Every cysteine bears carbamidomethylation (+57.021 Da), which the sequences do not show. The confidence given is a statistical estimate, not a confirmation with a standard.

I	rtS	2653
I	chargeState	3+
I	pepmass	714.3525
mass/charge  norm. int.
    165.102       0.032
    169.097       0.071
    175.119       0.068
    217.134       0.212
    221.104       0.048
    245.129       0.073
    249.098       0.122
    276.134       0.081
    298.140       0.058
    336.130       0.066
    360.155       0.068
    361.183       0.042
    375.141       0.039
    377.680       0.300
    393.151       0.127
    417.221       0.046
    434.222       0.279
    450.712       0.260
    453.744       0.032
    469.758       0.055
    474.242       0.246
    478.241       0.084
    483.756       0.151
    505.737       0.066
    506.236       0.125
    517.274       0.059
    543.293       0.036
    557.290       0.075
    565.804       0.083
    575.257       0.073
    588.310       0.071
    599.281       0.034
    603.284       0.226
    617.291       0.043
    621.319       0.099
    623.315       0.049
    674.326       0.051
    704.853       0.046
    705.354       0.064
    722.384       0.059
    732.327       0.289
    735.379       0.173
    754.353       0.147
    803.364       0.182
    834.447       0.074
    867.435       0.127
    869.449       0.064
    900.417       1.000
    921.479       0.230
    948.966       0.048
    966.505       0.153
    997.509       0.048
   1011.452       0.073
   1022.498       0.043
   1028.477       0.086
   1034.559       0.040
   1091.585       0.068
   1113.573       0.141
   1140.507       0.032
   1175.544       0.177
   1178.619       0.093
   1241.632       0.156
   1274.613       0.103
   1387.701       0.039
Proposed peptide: PFDGTVHLVFQPAEEGGGGAR (firm)
Calculated monoisotopic mass: 2140.0338 Da; Intensity explained: 70%; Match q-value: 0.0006
Annotation: 175.119 is y1 +R; 417.221 is y5; 474.242 is y6 +G; 603.284 is y7 +E; 732.327 is y8 +E; 803.364 is y9 +A; 900.417 is y10 +P; 450.712 is y10++; 1028.477 is y11 +Q; 1175.544 is y12 +F; 1274.613 is y13 +V; 1387.701 is y14 +L; 948.966 is y19++; 1022.498 is y20++ +F; 245.129 is b2 +PF; 360.155 is b3 +D; 617.291 is b6 +GTV; 754.353 is b7 +H; 377.680 is b7++; 867.435 is b8 +L; 434.222 is b8++; 966.505 is b9 +V; 483.756 is b9++; 1113.573 is b10 +F; 557.290 is b10++; 1241.632 is b11 +Q; 621.319 is b11++; 1011.452 is y11-NH3; 505.737 is y11-H2O++; 599.281 is b6-H2O; 217.134 is a2; 169.097 is int(PA); 276.134 is int(FQ); 298.140 is int(PAE)

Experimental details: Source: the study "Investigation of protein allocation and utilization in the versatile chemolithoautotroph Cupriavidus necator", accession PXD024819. Taxonomy: Cupriavidus necator H16. The sample: strain: H16 (DSM 428); genome: GCA_000009285.2; material: whole cells; setting: chemostat steady state; medium: minimal medium, ammonium limitation (fructose carbon source); dilution rate: 0.25 per hour. Proteins were cut into peptides with trypsin. MS2 spectra: HCD, acquired on Q Exactive HF.